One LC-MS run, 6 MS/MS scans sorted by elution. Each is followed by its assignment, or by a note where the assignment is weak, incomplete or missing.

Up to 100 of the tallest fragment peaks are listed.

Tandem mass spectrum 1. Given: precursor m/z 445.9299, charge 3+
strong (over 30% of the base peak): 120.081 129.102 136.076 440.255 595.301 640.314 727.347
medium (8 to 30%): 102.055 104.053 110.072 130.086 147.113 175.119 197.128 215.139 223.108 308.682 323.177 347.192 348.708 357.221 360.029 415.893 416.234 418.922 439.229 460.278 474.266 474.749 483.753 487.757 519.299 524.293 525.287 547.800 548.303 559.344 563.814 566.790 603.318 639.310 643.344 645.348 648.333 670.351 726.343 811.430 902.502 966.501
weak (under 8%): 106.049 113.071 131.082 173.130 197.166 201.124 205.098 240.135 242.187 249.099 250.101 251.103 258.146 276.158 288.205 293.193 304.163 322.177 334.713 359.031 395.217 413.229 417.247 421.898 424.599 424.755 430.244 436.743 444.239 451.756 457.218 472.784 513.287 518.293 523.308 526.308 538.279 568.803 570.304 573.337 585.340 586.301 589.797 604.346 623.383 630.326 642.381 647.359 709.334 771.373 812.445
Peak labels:
  147.113 y1
  276.158 y2
  347.192 y3
  460.278 y4
  559.344 y5
  966.501 y8
  483.753 y8++
  547.800 y9++
  604.346 y10++
  242.187 b2
  129.102 y1-H2O
  130.086 y1-NH3
  258.146 y2-H2O
  642.381 y6-CH4SO
  902.502 y8-CH4SO
  451.756 y8-CH4SO++
  474.749 y8-H2O++
  430.244 b7-NH3++
  424.599 p-CH4SO+++
  440.255 p-NH3+++
  102.055 imm(E)
  104.053 imm(M)
  136.076 imm(Y)
  548.303 y9++ 13C
Leading candidate: KLKPYM[+15.9949]VLAEK
P(correct): 99%
Precursor error: +3.5 ppm | Residues whose order the peaks leave open: P4-M6

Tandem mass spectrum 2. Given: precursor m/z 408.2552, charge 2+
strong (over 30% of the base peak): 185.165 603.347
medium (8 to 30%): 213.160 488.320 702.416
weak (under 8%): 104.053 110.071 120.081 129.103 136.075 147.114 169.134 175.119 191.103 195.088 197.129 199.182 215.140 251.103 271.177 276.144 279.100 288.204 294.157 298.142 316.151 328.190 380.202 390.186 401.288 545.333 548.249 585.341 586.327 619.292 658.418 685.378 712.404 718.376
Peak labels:
  175.119 y1
  288.204 y2
  401.288 y3
  488.320 y4
  603.347 y5
  702.416 y6
  213.160 b2
  328.190 b3
  271.177 y2-NH3
  585.341 y5-H2O
  586.327 y5-NH3
  185.165 a2
  298.142 int DSL-H2O
  316.151 int DSL
Leading candidate: LVDSLIR
P(correct): 99%
Precursor error: +5.6 ppm | Residues whose order the peaks leave open: none

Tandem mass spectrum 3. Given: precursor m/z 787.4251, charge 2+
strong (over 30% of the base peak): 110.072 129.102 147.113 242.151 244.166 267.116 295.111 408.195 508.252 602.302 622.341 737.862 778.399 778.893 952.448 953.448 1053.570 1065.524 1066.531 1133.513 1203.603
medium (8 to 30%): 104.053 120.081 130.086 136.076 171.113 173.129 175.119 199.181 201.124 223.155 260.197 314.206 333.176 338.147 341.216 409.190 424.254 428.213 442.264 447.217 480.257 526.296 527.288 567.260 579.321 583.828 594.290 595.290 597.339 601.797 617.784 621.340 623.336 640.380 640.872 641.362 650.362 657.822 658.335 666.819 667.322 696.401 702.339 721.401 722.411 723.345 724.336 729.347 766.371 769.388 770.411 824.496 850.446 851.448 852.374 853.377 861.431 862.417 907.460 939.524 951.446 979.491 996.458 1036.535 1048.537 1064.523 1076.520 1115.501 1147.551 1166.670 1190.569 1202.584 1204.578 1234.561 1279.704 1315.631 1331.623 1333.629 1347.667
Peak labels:
  147.113 y1
  260.197 y2
  526.296 y4
  597.339 y5
  696.401 y6
  824.496 y7
  939.524 y8
  1053.570 y9
  527.288 y9++
  1166.670 y10
  583.828 y10++
  640.380 y11++
  295.111 b2
  408.195 b3
  1048.537 b9
  657.822 b11++
  129.102 y1-H2O
  130.086 y1-NH3
  579.321 y5-H2O
  1036.535 y9-NH3
  861.431 b7-NH3
  480.257 b8-H2O++
  267.116 a2
  338.147 int AHE
  341.216 int LLN
  104.053 imm(M)
  110.072 imm(H)
  136.076 imm(Y)
Leading candidate: MYLLNDKVAHELK
P(correct): 99%
Precursor error: +1.4 ppm | Residues whose order the peaks leave open: M1-Y2, H10-E11
Probable second peptide in the scan: VAAEHIVEEFNGEK, charge 2, m/z 786.39; its peaks: b2 171.113, b3 242.151, y3 333.176, y4 447.217, b5 508.252, y5 594.290, y7 852.374, y8 951.446, y9 1064.523

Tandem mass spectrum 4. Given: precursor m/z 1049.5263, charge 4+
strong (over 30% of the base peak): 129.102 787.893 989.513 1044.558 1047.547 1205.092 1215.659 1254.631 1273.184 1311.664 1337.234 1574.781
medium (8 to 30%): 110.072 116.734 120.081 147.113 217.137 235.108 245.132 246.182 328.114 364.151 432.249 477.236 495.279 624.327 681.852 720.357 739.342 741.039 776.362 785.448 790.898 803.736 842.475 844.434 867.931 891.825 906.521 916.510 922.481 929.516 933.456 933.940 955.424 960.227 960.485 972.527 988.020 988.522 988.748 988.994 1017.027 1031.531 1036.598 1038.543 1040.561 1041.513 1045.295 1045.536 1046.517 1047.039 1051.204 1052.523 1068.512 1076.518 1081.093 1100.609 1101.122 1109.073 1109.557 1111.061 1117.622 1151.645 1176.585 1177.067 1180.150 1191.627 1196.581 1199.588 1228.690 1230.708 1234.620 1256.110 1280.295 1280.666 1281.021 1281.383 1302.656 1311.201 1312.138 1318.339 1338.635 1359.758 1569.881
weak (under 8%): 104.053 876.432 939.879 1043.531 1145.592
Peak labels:
  147.113 y1
  246.182 y2
  432.249 y4
  916.510 y8
  1047.547 y9
  681.852 y12++
  1574.781 y14
  787.893 y14++
  844.434 y15++
  922.481 y17++
  1052.523 y19++
  1109.073 y20++
  960.227 y34++++
  245.132 b2
  495.279 b4
  624.327 b5
  739.342 b6
  955.424 b8
  1068.512 b9
  776.362 b13++
  876.432 b15++
  933.456 b16++
  1046.517 b18++
  1111.061 b19++
  741.039 b19+++
  1176.585 b20++
  1205.092 b21++
  803.736 b21+++
  1254.631 b22++
  129.102 y1-H2O
  1043.531 y19-H2O++
  1196.581 b21-NH3++
  1302.656 b23-NH3++
  217.137 a2
  328.114 int PDD
  104.053 imm(M)
  110.072 imm(H)
  960.485 y34++++ 13C
Leading candidate: IMIHEDTDISKMHSLNLIEMGVIPDDTVMKNIEGEVK
P(correct): 99%
Precursor error: +1.0 ppm | Residues whose order the peaks leave open: I1-M2, T7-D8, S10-H13, S14-L15, P24-D25, D26-V28, K30-E33, G34-E35

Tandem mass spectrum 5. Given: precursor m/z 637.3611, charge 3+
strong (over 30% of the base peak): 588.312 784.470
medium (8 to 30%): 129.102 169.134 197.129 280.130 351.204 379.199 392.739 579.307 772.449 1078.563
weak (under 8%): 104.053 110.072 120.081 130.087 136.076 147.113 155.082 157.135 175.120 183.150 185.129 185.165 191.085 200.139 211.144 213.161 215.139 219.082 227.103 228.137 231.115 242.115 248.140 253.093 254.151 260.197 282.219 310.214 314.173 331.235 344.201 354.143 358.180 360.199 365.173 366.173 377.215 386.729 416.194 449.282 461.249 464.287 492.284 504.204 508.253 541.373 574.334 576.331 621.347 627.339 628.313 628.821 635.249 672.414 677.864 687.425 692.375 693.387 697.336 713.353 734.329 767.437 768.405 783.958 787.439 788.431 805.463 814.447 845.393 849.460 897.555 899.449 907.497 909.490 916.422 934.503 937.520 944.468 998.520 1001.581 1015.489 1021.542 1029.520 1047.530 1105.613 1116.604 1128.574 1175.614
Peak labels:
  175.120 y1
  377.215 y3
  508.253 y4
  621.347 y5
  692.375 y6
  805.463 y7
  1001.581 y9
  1116.604 y10
  627.339 y11++
  677.864 y12++
  849.460 y15++
  213.161 b2
  344.201 b3
  909.490 b8
  1105.613 b10
  767.437 b14++
  788.431 y7-NH3
  185.165 a2
  104.053 imm(M)
  110.072 imm(H)
Leading candidate: IVMVITHDPVLALMTTR
P(correct): 90%
Precursor error: +4.5 ppm | Residues whose order the peaks leave open: I1-V2, V4-I5, P9-V10

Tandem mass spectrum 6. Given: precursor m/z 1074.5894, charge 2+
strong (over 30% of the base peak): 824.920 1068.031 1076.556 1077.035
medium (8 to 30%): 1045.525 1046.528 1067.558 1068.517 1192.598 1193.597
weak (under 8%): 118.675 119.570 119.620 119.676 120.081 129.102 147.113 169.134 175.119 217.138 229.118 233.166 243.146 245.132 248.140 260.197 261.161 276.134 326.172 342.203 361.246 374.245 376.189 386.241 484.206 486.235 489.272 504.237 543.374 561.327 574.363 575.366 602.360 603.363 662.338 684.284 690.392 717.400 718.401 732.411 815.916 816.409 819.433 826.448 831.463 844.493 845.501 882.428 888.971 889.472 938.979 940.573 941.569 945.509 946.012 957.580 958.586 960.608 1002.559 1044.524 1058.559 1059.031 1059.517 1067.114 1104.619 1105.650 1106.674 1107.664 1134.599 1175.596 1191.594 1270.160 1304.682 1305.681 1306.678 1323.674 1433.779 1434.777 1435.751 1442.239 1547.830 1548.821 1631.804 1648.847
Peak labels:
  147.113 y1
  260.197 y2
  361.246 y3
  561.327 y5
  1044.524 y9
  1191.594 y10
  1304.682 y11
  261.161 b2
  374.245 b3
  489.272 b4
  602.360 b5
  844.493 b7
  957.580 b8
  129.102 y1-H2O
  233.166 a2
  574.363 a5
  120.081 imm(F)
Leading candidate: FLIDINKLFPEEQAETLK
P(correct): 45%
Lower-ranked matches: FLIDINKLFPEEQAETIK (45%)

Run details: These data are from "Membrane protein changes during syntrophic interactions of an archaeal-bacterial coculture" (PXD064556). The study's record names Nitratidesulfovibrio vulgaris str. Hildenborough and Methanococcus maripaludis S2. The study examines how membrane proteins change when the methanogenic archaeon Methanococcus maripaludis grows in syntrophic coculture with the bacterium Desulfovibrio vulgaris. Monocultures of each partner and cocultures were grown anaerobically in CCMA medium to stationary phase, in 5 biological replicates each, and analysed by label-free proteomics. Sample conditions: treatment: monoculture; material: whole cells; medium: CCMA medium, anaerobic, 37 °C; time: stationary phase. Protease: trypsin. How were the spectra acquired? On Orbitrap Exploris 480, using HCD.